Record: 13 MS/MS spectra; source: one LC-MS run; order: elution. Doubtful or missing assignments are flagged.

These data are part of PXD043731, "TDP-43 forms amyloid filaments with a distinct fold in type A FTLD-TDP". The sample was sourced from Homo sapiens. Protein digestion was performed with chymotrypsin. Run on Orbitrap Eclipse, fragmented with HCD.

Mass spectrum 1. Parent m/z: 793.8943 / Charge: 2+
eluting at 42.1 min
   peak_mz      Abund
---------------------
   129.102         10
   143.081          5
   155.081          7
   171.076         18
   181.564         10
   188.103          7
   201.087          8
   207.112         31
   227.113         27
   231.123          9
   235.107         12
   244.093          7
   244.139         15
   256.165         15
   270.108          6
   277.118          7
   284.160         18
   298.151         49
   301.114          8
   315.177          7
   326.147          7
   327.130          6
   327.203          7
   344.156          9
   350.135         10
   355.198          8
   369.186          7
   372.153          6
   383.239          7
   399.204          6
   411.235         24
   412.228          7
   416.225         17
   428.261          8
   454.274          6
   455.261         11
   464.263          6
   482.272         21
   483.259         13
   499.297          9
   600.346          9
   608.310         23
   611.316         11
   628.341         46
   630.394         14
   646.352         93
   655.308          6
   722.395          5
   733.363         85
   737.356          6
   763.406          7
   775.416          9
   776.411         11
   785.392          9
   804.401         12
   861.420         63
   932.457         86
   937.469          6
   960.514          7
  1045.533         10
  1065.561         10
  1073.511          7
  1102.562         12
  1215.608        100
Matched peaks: {"207.112": "a2", "235.107": "b2", "350.135": "b3", "737.356": "b7", "785.392": "parent-NH3^2", "937.469": "y8", "960.514": "b9-H2O", "1065.561": "b10"}
Call: SFDTAKSKLSQNNF (prob. 50%)

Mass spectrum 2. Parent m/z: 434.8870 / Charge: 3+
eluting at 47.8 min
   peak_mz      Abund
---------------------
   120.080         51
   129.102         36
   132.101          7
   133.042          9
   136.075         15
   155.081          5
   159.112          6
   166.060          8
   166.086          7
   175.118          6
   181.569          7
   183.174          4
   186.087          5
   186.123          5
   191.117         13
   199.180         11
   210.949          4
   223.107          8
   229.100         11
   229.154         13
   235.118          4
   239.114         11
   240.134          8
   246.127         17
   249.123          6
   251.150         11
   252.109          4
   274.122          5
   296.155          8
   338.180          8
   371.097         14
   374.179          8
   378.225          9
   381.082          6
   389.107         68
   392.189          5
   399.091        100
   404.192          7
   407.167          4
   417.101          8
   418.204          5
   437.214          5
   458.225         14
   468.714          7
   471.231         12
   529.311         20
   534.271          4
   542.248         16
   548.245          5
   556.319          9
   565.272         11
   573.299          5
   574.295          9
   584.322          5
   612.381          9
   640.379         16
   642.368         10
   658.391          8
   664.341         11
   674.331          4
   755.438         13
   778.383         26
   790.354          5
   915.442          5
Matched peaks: {"120.080": "imm(F)", "133.042": "a1", "166.086": "y1", "246.127": "a2", "274.122": "b2", "437.214": "y3", "458.225": "y7^2", "548.245": "y4-NH3", "565.272": "y4", "664.341": "y5", "778.383": "y6", "915.442": "y7"}
Call: C[Carbamidomethyl]LIHNVQRDF as its M+1 isotope (prob. 99%)

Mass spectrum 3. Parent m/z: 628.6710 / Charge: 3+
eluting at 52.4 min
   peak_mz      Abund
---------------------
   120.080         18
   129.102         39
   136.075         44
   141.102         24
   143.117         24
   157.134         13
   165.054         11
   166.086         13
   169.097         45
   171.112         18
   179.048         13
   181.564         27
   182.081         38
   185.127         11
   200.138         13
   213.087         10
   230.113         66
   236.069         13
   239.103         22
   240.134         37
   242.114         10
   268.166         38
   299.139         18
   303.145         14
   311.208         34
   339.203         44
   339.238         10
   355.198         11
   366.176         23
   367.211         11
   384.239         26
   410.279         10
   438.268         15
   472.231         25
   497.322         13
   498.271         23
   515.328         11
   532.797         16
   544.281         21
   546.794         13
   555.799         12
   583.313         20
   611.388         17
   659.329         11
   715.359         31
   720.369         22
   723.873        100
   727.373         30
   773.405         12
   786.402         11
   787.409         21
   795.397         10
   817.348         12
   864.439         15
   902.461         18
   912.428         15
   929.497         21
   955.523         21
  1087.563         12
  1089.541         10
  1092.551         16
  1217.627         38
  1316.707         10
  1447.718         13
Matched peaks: {"141.102": "a2", "169.097": "b2", "213.087": "y2-NH3", "230.113": "y2", "240.134": "b3", "242.114": "PGS internal", "268.166": "PAV internal", "311.208": "a4", "339.203": "b4", "355.198": "PGSL internal", "366.176": "IDH internal", "410.279": "a5", "438.268": "b5", "498.271": "PSGQK internal", "583.313": "PGSLID internal", "715.359": "y14-NH3^2", "723.873": "y14^2", "727.373": "y7", "773.405": "y15^2", "864.439": "y8", "1092.551": "y10"}
Call: APAVVPGSLIDHPSGQKPN (prob. 90%)

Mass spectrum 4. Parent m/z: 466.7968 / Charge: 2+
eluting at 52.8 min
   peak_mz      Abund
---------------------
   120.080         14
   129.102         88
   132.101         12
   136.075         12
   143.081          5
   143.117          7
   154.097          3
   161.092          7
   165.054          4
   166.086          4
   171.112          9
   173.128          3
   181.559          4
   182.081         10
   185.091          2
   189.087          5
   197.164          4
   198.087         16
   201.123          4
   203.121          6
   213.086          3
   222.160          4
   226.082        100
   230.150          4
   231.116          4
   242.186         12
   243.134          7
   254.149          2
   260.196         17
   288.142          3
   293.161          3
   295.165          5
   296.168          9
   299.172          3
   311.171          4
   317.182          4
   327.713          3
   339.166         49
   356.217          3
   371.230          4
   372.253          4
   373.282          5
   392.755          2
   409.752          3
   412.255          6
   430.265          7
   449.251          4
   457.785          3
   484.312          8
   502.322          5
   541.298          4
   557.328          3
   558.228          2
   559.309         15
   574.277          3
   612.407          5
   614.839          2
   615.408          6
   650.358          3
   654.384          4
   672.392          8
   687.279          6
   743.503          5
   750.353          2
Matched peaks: {"132.101": "y1", "161.092": "a2", "189.087": "b2", "242.186": "y2-H2O", "260.196": "y2", "299.172": "b3-H2O", "317.182": "b3", "356.217": "IEI internal", "371.230": "KIE internal", "372.253": "y6^2", "373.282": "y3", "412.255": "b4-H2O", "430.265": "b4", "457.785": "parent-NH3^2", "484.312": "y4-H2O", "502.322": "y4", "541.298": "b5-H2O", "559.309": "b5", "615.408": "y5", "654.384": "b6-H2O", "672.392": "b6", "743.503": "y6"}
Call: STKIEIKL as its M+1 isotope (prob. 99%)

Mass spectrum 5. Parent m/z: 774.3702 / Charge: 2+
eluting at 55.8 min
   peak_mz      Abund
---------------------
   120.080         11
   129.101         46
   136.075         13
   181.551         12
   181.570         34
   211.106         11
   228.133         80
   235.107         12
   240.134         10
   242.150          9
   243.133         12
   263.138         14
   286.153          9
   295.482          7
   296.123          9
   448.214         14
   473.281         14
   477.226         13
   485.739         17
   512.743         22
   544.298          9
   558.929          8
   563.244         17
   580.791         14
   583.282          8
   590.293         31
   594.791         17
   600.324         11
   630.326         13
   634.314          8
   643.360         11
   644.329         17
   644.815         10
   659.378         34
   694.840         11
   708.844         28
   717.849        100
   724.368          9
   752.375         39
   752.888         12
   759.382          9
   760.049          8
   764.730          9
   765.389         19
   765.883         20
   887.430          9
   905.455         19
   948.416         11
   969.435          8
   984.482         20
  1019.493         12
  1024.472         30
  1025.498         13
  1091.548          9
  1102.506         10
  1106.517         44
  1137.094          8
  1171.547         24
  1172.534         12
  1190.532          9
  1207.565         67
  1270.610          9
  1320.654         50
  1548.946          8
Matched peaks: {"120.080": "imm(F)", "136.075": "imm(Y)", "235.107": "a2", "296.123": "y2", "448.214": "b4", "512.743": "b10^2", "563.244": "b5", "887.430": "b9", "984.482": "y9", "1024.472": "b10"}
Call: DFKGDPIGGHINNY as its M+1 isotope (prob. 60%)

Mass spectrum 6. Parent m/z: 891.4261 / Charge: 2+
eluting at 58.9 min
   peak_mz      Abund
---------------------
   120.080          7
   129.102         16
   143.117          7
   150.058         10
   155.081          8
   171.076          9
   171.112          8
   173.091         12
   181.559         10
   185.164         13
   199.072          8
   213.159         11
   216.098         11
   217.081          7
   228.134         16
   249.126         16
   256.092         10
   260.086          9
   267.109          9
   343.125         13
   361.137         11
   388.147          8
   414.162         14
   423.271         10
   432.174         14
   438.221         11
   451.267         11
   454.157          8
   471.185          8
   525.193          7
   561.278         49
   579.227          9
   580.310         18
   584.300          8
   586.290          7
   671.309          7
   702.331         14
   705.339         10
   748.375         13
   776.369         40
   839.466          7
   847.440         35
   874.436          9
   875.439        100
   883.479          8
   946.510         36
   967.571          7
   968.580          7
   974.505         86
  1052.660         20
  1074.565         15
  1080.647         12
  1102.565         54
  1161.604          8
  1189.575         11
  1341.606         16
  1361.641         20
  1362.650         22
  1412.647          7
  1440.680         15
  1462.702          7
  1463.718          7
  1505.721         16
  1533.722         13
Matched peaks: {"120.080": "imm(F)", "143.117": "AV-CO internal", "150.058": "y1", "155.081": "TA-H2O internal", "171.112": "AV internal", "173.091": "TA internal", "199.072": "DT-H2O internal", "216.098": "QS internal", "217.081": "DT internal", "228.134": "VQ internal", "249.126": "y2", "260.086": "DGS internal", "361.137": "SGDT internal", "388.147": "QSGD internal", "438.221": "b9^2", "561.278": "b5", "586.290": "b12-H2O^2", "705.339": "b7", "748.375": "a8", "776.369": "b8", "847.440": "a9", "875.439": "b9", "946.510": "a10", "974.505": "b10", "1074.565": "a11", "1102.565": "b11", "1361.641": "b14", "1362.650": "b14+i", "1462.702": "b15", "1463.718": "b15+i", "1533.722": "b16"}
Call: ARFADGSAVVQSGDTAVM (prob. 99%)

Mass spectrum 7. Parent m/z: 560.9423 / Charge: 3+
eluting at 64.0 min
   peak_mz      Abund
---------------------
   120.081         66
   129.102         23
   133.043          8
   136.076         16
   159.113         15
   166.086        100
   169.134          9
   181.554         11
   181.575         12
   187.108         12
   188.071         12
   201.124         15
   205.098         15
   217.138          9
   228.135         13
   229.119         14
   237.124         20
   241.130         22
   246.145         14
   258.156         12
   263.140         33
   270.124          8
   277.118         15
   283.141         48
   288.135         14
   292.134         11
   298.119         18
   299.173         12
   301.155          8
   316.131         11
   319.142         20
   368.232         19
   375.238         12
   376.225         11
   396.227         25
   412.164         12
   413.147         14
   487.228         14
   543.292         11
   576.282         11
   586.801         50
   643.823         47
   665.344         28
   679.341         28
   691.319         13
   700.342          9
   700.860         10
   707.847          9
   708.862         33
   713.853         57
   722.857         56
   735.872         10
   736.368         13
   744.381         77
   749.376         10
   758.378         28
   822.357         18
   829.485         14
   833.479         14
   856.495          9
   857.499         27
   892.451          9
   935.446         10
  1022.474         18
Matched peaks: {"120.081": "imm(F)", "166.086": "y1", "237.124": "y2", "487.228": "b5", "586.801": "b11^2", "643.823": "b12^2", "679.341": "b13^2", "713.853": "b14-H2O^2", "722.857": "b14^2", "749.376": "b15-H2O^2", "758.378": "b15^2"}
Call: RSGEGMGIRLDNASAF (prob. 90%)

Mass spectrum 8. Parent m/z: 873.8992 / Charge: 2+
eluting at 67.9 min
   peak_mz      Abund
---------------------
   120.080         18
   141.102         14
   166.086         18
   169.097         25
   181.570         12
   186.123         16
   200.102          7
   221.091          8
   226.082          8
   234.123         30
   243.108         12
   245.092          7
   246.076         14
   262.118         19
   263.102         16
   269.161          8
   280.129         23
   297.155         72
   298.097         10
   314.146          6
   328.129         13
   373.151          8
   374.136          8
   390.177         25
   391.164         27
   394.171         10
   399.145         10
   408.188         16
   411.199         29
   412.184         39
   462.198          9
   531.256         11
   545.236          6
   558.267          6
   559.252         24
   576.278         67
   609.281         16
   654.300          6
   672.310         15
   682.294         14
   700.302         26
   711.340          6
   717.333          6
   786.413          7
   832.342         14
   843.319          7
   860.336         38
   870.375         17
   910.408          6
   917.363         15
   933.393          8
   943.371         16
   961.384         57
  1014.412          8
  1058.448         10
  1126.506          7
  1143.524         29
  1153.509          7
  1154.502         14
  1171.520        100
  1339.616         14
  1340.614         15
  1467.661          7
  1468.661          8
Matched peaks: {"120.080": "imm(F)", "141.102": "PA-CO internal", "166.086": "y1", "169.097": "PA internal", "200.102": "AQ internal", "234.123": "a2", "243.108": "QN internal", "245.092": "b2-NH3", "262.118": "b2", "263.102": "y2-NH3", "280.129": "y2", "297.155": "PAQ internal", "298.097": "HC[Carbamidomethyl] internal", "314.146": "AQN internal", "373.151": "b3-H2O", "374.136": "b3-NH3", "390.177": "y3-H2O", "391.164": "b3", "399.145": "THC[Carbamidomethyl] internal", "408.188": "y3", "411.199": "PAQN internal", "462.198": "b4", "545.236": "b5-H2O", "559.252": "y5-NH3", "576.278": "y5", "672.310": "a6", "682.294": "b6-H2O", "700.302": "b6", "786.413": "y7", "832.342": "a7", "843.319": "b7-NH3", "860.336": "b7", "933.393": "a8", "943.371": "b8-H2O", "961.384": "b8", "1058.448": "b9", "1143.524": "a10", "1153.509": "b10-H2O", "1154.502": "b10-NH3", "1171.520": "b10", "1339.616": "b12", "1340.614": "b12+i", "1467.661": "b13", "1468.661": "y13-NH3"}
Call: NFEATHC[Carbamidomethyl]TPLPAQNF (prob. 99%)

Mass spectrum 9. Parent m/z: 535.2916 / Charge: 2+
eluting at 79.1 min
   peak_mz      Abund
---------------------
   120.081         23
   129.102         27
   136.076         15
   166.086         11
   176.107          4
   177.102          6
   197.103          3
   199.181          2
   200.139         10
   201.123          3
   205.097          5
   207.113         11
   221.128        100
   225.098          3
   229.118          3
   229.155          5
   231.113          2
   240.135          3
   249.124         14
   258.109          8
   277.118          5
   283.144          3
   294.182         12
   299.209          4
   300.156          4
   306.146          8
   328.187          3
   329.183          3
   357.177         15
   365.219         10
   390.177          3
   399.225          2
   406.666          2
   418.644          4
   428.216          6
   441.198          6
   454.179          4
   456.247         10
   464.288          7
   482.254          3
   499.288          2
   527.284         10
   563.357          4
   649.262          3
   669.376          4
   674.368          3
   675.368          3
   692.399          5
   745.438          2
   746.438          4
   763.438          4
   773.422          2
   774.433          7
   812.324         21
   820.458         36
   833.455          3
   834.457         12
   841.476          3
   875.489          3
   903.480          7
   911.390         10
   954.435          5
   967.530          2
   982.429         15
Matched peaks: {"120.081": "imm(F)", "166.086": "y1", "177.102": "FG-CO internal", "200.139": "AK internal", "201.123": "EV-CO internal", "205.097": "FG internal", "221.128": "a2", "229.118": "EV internal", "231.113": "b2-H2O", "249.124": "b2", "258.109": "GAE internal", "294.182": "y2", "299.209": "VAK internal", "300.156": "AEV internal", "306.146": "b3", "328.187": "EVV internal", "357.177": "GAEV internal", "365.219": "y3", "399.225": "AEVV internal", "464.288": "y4", "563.357": "y5", "675.368": "y6-NH3", "692.399": "y6", "763.438": "y7", "820.458": "y8", "967.530": "y9"}
Call: TFGAEVVAKF as its M+1 isotope (prob. 99%)

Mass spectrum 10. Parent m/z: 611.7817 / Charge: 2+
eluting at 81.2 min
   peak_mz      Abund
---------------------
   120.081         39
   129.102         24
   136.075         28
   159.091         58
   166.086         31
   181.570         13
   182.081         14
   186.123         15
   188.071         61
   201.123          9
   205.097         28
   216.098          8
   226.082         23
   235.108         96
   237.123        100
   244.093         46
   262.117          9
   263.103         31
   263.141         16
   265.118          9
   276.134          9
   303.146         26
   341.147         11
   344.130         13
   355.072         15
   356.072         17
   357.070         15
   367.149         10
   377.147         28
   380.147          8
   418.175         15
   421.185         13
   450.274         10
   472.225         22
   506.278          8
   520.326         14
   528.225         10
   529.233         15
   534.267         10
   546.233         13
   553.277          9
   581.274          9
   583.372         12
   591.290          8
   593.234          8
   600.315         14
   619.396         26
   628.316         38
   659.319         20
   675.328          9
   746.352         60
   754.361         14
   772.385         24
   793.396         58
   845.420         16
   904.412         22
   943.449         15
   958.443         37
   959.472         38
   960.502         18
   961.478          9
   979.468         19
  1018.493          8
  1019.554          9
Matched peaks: {"120.081": "imm(F)", "166.086": "y1", "235.108": "a2", "263.103": "b2", "303.146": "y2", "377.147": "b3", "418.175": "y3", "528.225": "y4-H2O", "529.233": "y4-H2O+i", "546.233": "y4", "659.319": "y5", "746.352": "y6", "845.420": "y7", "959.472": "y8"}
Call: DFNVSLQDHF as its M+1 isotope (prob. 99%)

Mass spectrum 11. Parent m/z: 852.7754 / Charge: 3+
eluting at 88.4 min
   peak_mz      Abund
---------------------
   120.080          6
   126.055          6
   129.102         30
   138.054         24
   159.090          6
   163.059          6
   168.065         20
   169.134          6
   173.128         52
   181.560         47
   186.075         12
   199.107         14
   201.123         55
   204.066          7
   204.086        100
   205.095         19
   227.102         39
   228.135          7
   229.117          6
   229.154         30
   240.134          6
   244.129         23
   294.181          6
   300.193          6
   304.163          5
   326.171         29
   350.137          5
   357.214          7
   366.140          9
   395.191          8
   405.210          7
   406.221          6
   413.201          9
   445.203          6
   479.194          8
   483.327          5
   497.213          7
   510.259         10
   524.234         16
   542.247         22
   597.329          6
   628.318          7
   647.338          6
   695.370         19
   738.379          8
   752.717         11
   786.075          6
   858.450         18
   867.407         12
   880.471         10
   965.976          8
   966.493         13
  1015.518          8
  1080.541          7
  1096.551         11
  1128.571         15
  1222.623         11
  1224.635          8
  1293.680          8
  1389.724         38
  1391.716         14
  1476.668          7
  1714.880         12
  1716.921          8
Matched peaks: {"120.080": "imm(F)", "173.128": "a2", "201.123": "b2", "294.181": "y2", "300.193": "b3", "326.171": "VPE internal", "405.210": "y3-H2O", "413.201": "PEVS internal", "510.259": "y4", "542.247": "PEVSE internal", "695.370": "y12^2", "752.717": "y20^3", "965.976": "y17^2", "1015.518": "y18^2", "1128.571": "y20^2", "1389.724": "y12", "1714.880": "y15"}
Call: SIVPEVSEPVEPPKEDLTVSEKF as its M+1 isotope (prob. 90%)

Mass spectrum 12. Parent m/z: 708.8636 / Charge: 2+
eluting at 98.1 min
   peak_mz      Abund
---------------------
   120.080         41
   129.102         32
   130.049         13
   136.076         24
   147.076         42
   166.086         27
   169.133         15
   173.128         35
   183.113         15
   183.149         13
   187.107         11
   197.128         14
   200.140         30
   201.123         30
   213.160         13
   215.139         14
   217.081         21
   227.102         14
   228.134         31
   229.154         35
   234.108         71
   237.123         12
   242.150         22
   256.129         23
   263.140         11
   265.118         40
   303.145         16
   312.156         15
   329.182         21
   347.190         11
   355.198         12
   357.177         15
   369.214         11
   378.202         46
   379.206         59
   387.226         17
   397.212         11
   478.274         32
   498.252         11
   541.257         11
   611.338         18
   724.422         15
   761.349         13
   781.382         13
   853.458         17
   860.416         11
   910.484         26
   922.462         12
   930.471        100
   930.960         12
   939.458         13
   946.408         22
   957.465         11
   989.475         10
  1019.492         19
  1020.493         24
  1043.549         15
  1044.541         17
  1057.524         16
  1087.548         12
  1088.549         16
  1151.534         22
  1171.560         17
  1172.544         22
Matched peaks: {"120.080": "imm(F)", "166.086": "y1", "173.128": "a2", "183.113": "b2-H2O", "201.123": "b2", "303.145": "y2", "312.156": "b3-NH3", "329.182": "b3", "761.349": "y6", "860.416": "y7", "1087.548": "y9", "1088.549": "y9+i"}
Call: SIQVQVEDLTHF as its M+1 isotope (prob. 90%)

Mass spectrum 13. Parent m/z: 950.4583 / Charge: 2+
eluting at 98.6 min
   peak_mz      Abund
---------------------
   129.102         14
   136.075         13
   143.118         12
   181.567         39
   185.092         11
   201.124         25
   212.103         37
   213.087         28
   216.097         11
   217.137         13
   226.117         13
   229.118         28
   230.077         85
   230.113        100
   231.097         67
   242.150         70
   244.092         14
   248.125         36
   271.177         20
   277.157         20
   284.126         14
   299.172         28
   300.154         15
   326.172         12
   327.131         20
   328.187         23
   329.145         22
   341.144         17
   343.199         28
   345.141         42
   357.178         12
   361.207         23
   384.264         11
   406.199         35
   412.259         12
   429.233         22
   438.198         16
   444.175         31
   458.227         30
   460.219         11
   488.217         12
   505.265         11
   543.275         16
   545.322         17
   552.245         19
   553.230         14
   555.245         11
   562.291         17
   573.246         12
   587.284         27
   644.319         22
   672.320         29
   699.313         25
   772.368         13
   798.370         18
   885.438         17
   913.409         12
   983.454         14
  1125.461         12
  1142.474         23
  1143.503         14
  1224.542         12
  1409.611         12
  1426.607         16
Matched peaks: {"230.077": "b2", "230.113": "y2-H2O", "231.097": "y2-NH3", "242.150": "AGI internal", "248.125": "y2", "299.172": "GAGI internal", "327.131": "DPN internal", "329.145": "b3", "341.144": "NPE internal", "343.199": "y3-H2O", "361.207": "y3", "438.198": "PNPE internal", "444.175": "b4", "488.217": "PENF internal", "552.245": "PNPEN internal", "587.284": "PENFV internal", "699.313": "PNPENF internal", "1125.461": "b10-NH3", "1142.474": "b10", "1409.611": "b14-NH3", "1426.607": "b14"}
Call: DNVDPNPENFVGAGIIQT (prob. 90%)